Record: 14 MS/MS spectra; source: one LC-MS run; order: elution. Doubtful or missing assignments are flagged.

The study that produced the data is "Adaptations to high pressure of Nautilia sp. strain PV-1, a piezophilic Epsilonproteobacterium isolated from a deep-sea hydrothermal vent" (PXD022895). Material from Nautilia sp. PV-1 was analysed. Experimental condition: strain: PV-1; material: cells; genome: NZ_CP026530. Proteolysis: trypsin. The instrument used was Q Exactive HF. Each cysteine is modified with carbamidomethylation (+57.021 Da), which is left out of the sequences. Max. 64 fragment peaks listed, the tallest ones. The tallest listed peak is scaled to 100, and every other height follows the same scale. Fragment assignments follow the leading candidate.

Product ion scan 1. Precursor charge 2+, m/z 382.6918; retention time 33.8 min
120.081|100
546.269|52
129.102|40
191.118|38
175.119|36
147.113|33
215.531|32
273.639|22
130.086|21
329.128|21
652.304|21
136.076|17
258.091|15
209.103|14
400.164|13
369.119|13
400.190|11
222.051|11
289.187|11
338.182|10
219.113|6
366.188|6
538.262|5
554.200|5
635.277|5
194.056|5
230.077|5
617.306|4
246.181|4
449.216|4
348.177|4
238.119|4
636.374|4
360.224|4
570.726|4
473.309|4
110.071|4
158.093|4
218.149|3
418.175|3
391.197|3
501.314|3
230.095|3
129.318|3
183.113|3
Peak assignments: imm(F) (120.081) | y1-18 (129.102) | y1-17 (130.086) | y1 (147.113) | a2 (191.118) | y2 (218.149) | b2 (219.113) | internal PC-28 (230.095) | internal PC (258.091) | y5^2+ (273.639) | y3 (289.187) | internal APC (329.128) | internal APCA (400.164) | y4 (449.216) | y5 (546.269) | y6 (617.306)
Suggested sequence: FAPCAAK [strong, 95%]
Modified residues: only the fixed ones | Formula: C34H53N9O9S | Theoretical neutral mass: 763.3687 Da | Neutral mass: 763.369 Da

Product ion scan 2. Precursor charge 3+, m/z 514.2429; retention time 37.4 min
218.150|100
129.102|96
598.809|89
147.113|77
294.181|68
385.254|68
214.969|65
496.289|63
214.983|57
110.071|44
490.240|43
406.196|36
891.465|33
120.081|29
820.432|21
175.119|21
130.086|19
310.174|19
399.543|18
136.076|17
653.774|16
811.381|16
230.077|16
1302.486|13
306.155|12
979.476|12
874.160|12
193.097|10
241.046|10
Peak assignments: imm(H) (110.071) | imm(F) (120.081) | y1-18 (129.102) | y1-17 (130.086) | y1 (147.113) | y2 (218.150) | b2 (230.077) | internal PAH (306.155) | y11^3+ (399.543) | y11^2+ (598.809) | b12-17^2+ (653.774) | y7 (820.432) | y8 (891.465)
Suggested sequence: NDDPAHASRPFDAK [strong, 90%]
Modified residues: none | Formula: C65H97N21O23 | Theoretical neutral mass: 1539.7066 Da | Neutral mass: 1539.707 Da

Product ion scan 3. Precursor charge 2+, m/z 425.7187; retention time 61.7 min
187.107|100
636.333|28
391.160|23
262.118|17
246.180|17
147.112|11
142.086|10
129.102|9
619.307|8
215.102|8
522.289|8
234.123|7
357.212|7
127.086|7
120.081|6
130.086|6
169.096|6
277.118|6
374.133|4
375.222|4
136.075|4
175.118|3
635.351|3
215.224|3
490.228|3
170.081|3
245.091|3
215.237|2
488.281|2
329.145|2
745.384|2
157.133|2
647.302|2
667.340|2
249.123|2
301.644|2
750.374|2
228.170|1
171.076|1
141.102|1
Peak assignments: imm(F) (120.081) | y1-18 (129.102) | y1-17 (130.086) | y1 (147.112) | a2 (187.107) | b2 (215.102) | y2-18 (228.170) | internal NF-28 (234.123) | y2 (246.180) | internal FE-28 (249.123) | internal NF (262.118) | internal FE (277.118) | b3 (329.145) | y3-18 (357.212) | y3 (375.222) | internal NFE (391.160) | internal VNFE (490.228) | y4 (522.289) | y5-17 (619.307) | y5 (636.333)
Suggested sequence: DVNFEVK [strong, 90%]
Modified residues: none | Formula: C38H59N9O13 | Theoretical neutral mass: 849.4232 Da | Neutral mass: 849.423 Da

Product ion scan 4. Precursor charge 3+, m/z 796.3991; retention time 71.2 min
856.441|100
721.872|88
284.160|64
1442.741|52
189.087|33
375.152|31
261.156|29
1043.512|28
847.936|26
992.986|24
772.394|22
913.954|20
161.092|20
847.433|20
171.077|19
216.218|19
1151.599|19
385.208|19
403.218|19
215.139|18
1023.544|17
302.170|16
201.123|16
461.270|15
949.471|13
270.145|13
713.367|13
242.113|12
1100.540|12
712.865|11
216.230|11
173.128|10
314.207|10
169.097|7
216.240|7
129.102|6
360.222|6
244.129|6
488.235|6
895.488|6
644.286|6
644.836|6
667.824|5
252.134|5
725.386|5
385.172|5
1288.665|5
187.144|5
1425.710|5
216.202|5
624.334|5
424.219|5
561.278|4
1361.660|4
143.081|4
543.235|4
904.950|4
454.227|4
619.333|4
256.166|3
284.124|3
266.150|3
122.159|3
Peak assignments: no assignments
Suggested sequence: unidentified
Neutral mass: 2386.175 Da

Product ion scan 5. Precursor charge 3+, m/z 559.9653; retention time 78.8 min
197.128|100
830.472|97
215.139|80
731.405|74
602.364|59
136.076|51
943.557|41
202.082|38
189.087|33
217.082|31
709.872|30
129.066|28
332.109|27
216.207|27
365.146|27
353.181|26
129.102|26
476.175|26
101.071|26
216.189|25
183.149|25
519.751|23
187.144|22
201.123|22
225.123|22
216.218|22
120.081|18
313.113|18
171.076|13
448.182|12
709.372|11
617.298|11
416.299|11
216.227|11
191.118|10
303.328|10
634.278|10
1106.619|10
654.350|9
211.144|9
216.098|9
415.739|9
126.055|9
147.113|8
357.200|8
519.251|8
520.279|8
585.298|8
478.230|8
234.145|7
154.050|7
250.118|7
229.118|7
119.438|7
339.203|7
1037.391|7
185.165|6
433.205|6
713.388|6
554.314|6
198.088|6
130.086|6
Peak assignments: imm(Q) (101.071) | y1-18 (129.102) | y1-17 (130.086) | imm(Y) (136.076) | y1 (147.113) | internal QS-18 (198.088) | internal VE-28 (201.123) | internal SN (202.082) | a2 (215.139) | internal QS (216.098) | b2-18 (225.123) | internal VE (229.118) | b3-18 (353.181) | y6-18^2+ (357.200) | internal SNY (365.146) | y7^2+ (415.739) | y3 (416.299) | internal SNYI (478.230) | y5 (602.364) | y11^2+ (654.350) | y12-18^2+ (709.372) | y12-17^2+ (709.872) | y6-18 (713.388) | y6 (731.405) | y7 (830.472) | y8 (943.557) | y9 (1106.619)
Suggested sequence: EIQSNYIVEGELRK [very strong, 99%]
Modified residues: none | Formula: C73H120N20O25 | Theoretical neutral mass: 1676.8733 Da | Neutral mass: 1676.874 Da

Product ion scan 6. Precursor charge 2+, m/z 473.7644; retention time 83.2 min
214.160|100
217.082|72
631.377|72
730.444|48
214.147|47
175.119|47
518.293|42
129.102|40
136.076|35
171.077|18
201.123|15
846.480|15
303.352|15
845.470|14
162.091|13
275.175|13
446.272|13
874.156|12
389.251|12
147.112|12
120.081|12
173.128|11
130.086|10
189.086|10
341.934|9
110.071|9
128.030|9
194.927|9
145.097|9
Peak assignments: y1 (175.119) | a2 (189.086) | b2 (217.082) | y3 (389.251) | y4 (518.293) | y5 (631.377) | y6 (730.444) | y7 (845.470) | y7 isotope (846.480)
Suggested sequence: TDVLETLR [very strong, 98%]
Modified residues: none | Formula: C40H71N11O15 | Theoretical neutral mass: 945.5131 Da | Neutral mass: 945.514 Da

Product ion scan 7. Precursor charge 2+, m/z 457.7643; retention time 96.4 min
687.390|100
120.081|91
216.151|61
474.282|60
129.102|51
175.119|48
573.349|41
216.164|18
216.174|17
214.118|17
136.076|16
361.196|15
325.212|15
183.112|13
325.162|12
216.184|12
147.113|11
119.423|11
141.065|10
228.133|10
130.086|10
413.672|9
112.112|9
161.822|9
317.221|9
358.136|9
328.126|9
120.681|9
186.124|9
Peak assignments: y1 (175.119) | b3 (228.133) | y2 (361.196) | y3 (474.282) | y4 (573.349) | y5 (687.390)
Suggested sequence: AGVNVLWR [strong, 90%]
Modified residues: none | Formula: C42H67N13O10 | Theoretical neutral mass: 913.5134 Da | Neutral mass: 913.514 Da

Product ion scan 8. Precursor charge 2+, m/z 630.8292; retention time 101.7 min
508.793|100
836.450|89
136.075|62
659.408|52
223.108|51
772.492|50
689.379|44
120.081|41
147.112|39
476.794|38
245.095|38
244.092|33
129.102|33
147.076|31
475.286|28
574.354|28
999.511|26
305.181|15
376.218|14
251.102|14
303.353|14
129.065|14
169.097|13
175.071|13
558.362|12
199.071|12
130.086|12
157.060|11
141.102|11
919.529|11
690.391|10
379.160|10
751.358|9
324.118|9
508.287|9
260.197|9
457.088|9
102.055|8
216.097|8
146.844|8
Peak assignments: a1 (102.055) | y1-18 (129.102) | y1-17 (130.086) | y1 (147.112) | y2 (260.197) | b3-18 (324.118) | y9-64^2+ (476.794) | y9^2+ (508.793) | y5 (558.362) | y6 (659.408) | y7 (772.492) | y8 (919.529)
Suggested sequence: EDPM[Oxidation]LTANLLK [very strong, 99%]
Modified residues: oxidation on M4 | Formula: C54H93N13O19S | Theoretical neutral mass: 1259.6431 Da | Neutral mass: 1259.644 Da

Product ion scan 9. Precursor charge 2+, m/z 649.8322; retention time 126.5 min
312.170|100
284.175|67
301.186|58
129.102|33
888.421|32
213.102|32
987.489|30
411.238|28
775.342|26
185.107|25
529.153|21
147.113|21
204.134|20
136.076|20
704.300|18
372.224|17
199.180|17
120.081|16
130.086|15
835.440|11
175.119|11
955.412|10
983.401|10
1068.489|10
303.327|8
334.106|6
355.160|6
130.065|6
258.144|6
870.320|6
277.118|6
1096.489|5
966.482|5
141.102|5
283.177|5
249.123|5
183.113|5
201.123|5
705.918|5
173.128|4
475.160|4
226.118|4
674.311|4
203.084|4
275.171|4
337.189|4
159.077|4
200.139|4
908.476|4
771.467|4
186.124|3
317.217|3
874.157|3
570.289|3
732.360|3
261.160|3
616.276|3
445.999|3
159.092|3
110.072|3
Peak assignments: no assignments
Suggested sequence: unknown
Neutral mass: 1297.650 Da

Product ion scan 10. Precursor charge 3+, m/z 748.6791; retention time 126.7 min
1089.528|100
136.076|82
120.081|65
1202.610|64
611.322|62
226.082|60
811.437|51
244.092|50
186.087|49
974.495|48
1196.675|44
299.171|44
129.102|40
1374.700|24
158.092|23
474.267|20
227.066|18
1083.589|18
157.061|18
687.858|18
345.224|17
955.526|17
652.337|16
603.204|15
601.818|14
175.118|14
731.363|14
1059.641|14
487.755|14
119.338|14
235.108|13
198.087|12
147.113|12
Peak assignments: no assignments
Suggested sequence: unassigned
Neutral mass: 2243.015 Da

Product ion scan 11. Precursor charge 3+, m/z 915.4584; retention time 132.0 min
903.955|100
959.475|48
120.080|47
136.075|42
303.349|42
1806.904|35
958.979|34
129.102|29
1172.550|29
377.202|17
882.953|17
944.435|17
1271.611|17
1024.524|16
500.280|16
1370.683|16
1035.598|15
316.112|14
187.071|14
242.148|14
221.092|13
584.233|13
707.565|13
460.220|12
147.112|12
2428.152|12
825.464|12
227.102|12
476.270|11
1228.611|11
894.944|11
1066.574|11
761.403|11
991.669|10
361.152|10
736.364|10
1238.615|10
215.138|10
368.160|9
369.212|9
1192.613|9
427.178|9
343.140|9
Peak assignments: imm(F) (120.080) | y1-18 (129.102) | imm(Y) (136.075) | y1 (147.112) | internal EG (187.071) | b2 (221.092) | internal LQ (242.148) | b3 (368.160) | y3 (377.202) | internal PVDD (427.178) | y4 (476.270) | b5 (584.233) | y16-18^2+ (894.944) | y16^2+ (903.955) | y17-18^2+ (958.979) | y17-17^2+ (959.475) | y18^2+ (1024.524) | y9 (1066.574) | y16 (1806.904)
Suggested sequence: YGFSEILQPVDDEGKYSNLIVTEK [strong, 90%]
Modified residues: none | Formula: C124H190N28O42 | Theoretical neutral mass: 2743.3592 Da | Neutral mass: 2743.353 Da

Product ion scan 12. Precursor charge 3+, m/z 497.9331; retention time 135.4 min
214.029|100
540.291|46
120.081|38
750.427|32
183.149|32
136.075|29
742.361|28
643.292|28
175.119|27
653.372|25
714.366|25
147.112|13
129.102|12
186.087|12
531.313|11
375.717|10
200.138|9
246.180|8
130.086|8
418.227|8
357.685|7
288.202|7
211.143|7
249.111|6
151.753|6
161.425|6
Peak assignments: imm(F) (120.081) | y1 (175.119) | internal PI-28 (183.149) | internal PI (211.143) | y6^2+ (375.717) | y4 (540.291) | b5 (643.292) | y5 (653.372) | a6 (714.366) | b6 (742.361) | y6 (750.427)
Suggested sequence: QRDWGVPIAFFR [strong, 90%]
Modified residues: none | Formula: C71H102N20O16 | Theoretical neutral mass: 1490.7783 Da | Neutral mass: 1490.777 Da

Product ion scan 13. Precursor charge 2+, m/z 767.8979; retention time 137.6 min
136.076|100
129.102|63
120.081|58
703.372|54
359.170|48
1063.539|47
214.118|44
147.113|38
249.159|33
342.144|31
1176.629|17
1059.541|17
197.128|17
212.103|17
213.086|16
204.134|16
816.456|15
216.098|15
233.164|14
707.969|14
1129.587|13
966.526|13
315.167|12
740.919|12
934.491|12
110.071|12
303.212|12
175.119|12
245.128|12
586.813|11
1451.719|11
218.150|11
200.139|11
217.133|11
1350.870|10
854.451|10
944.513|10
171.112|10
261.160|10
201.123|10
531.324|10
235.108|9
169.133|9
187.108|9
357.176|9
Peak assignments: no assignments
Suggested sequence: no reliable match
Neutral mass: 1533.781 Da

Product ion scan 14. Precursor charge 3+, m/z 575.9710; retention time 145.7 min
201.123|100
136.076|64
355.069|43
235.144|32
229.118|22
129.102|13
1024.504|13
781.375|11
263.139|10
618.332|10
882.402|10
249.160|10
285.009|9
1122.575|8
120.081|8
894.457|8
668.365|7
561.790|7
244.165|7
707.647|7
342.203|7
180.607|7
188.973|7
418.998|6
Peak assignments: y1-18 (129.102) | imm(Y) (136.076) | a2 (201.123) | b2 (229.118) | internal YV-28 (235.144) | internal YV (263.139) | internal LDL (342.203) | y9^2+ (561.790) | y10^2+ (618.332) | y6 (781.375) | y7 (894.457) | y9 (1122.575)
Suggested sequence: DLYVLDLLEETKM[Oxidation]K [strong, 90%]
Modified residues: oxidation on M13 | Formula: C77H128N16O26S | Theoretical neutral mass: 1724.8906 Da | Neutral mass: 1724.891 Da